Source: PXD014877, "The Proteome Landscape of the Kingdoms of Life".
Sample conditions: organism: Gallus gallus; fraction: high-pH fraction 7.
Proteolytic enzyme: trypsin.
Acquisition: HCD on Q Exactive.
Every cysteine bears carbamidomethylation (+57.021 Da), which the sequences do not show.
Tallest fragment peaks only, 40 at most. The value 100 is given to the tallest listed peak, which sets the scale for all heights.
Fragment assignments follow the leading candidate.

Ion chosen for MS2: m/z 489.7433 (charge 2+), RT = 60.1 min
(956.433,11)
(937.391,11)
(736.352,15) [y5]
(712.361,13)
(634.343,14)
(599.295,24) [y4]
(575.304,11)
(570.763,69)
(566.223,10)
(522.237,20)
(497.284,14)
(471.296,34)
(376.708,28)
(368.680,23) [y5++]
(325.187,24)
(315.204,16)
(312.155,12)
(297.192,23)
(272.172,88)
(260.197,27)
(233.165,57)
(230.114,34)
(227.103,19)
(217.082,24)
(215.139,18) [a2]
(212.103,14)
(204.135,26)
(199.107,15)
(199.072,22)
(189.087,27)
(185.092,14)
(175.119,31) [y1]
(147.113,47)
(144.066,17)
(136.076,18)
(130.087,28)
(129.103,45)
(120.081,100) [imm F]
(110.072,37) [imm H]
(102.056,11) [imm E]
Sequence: IEHSFW[+3.9949]R
Probability: 0.45
Other contenders: other (confidence 0.55)